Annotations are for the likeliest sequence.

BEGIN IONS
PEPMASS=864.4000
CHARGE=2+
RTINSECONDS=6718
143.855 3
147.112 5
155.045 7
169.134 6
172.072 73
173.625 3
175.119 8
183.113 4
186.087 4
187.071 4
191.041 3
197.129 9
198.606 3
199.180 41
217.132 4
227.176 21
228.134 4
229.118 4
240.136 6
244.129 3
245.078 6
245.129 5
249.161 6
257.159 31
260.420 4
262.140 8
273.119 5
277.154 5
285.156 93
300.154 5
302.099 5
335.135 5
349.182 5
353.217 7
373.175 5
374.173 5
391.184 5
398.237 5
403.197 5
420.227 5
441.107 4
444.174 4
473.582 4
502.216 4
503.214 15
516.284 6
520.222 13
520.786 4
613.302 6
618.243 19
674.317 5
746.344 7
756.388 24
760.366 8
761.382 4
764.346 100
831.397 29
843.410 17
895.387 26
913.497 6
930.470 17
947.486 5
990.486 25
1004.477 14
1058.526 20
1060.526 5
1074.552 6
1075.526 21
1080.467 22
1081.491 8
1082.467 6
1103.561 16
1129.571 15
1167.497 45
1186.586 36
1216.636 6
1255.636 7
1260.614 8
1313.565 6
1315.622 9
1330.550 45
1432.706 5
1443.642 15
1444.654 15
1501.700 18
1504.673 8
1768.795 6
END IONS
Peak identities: y1 at 147.112, b2-17 at 155.045, b2 at 172.072, GQ internal at 186.087, II-28 internal at 199.180, PF-28 internal at 217.132, II internal at 227.176, NI internal at 228.134, y2-18 at 244.129, ED internal at 245.078, PF internal at 245.129, IY-28 internal at 249.161, a3 at 257.159, y2 at 262.140, SGQ internal at 273.119, IY internal at 277.154, b3 at 285.156, y3-18 at 373.175, PFE internal at 374.173, y3 at 391.184, b4 at 398.237, y4-18 at 502.216, PFEE internal at 503.214, y4 at 520.222, PFEED internal at 618.243, y6-18 at 746.344, y6 at 764.346, y7 at 895.387, y9 at 1080.467, y10 at 1167.497, y11 at 1330.550, y12 at 1443.642, y12 iso1 at 1444.654
Peptide matches:
1. GNIIYSGQMPFEEDK (confidence 99%)
Modified residues: none
Chemical formula: C76H114N18O26S
Cleavages seen: 11 of 14
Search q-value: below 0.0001
From protein: MOSC domain-containing protein (Bd2347, Q6MKP1)
Taxon: Bdellovibrio bacteriovorus

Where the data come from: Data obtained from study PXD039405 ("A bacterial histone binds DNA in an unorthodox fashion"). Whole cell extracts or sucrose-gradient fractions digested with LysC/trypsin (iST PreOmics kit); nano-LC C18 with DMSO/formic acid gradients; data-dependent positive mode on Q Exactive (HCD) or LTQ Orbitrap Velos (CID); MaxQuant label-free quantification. The sample: organism: Bdellovibrio bacteriovorus; material: cells; extract: whole cell extract; method: Q Exactive, HCD, 120 min gradient. Peptides were generated by digestion with trypsin. Precursor fragmentation: HCD.